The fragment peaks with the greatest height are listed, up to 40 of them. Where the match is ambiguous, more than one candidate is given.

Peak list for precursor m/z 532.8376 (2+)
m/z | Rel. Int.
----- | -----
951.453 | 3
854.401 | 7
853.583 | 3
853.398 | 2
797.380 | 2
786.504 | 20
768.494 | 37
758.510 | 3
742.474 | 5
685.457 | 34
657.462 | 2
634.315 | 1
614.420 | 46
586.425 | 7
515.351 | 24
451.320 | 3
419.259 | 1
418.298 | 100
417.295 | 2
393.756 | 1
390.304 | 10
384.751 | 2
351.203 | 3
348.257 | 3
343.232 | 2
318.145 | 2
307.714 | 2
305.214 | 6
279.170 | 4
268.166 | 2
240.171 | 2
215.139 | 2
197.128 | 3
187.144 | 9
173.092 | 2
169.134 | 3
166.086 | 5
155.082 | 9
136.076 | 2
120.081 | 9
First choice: [TMTpro]-LPVATIF - 99%
Molecular formula: C46[13C]7H86N8[15N]2O12; Precursor error: +0.4 ppm; Matched intensity: 87%; Backbone bonds with an ion: 6 of 6; Protein match: Glycogen [starch] synthase, muscle (Gys1, A2RRU1); Species: Rattus norvegicus
Fragment matches: Imm-F at 120.081 | AT-H2O internal at 155.082 | y1 at 166.086 | PV-CO internal at 169.134 | AT internal at 173.092 | TI-CO internal at 187.144 | PV internal at 197.128 | TI internal at 215.139 | PVA internal at 268.166 | y2 at 279.170 | tag ion at 305.214 | a1 at 390.304 | b1 at 418.298 | b2 at 515.351 | a3 at 586.425 | b3 at 614.420 | a4 at 657.462 | b4 at 685.457 | a5 at 758.510 | b5-H2O at 768.494 | b5 at 786.504

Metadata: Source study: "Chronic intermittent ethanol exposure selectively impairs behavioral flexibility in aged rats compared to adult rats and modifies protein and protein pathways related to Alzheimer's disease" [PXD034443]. organism=Rattus norvegicus. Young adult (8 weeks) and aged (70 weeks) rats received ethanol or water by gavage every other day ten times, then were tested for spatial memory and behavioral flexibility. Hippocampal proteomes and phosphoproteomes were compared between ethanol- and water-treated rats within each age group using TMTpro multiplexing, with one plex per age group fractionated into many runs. The sample: material: hippocampus; time: aged (70 weeks old at start); tmt mix: ethanol gavage and water gavage rats; fraction: 5. The proteins had been digested by trypsin. Instrument of acquisition: Q Exactive HF.